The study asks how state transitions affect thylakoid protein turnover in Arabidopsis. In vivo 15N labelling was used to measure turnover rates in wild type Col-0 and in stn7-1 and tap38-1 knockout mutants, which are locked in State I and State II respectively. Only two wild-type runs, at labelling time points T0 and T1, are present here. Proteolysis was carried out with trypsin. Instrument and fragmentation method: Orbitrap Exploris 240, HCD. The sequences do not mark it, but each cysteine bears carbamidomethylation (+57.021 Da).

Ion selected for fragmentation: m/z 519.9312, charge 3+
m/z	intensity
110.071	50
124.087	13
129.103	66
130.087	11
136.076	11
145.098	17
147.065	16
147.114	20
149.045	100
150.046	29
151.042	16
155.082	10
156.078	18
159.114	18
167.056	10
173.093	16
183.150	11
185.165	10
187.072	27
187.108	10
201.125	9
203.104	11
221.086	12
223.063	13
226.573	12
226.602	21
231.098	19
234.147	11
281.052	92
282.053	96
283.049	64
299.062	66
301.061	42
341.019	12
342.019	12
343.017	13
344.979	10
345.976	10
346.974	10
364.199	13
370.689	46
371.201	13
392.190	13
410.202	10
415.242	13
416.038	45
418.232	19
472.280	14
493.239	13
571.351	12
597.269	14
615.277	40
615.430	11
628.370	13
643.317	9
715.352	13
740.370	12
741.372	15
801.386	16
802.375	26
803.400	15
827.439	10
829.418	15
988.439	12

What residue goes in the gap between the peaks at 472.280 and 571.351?
Spacing 99.071 -> valine (V), residue mass 99.068.

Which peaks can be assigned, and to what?
y1: 147.114
y2: 234.147
y5: 615.277
y7: 801.386
y13(2+): 715.352
b4: 472.280
b5: 571.351
b6: 628.370
y1-H2O: 129.103
y1-NH3: 130.087
y5-H2O: 597.269
y7-H2O(2+): 392.190
immonium H: 110.071

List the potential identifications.
  KITEVGESVEDHSK, very strong

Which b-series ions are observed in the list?
b4, b5 and b6.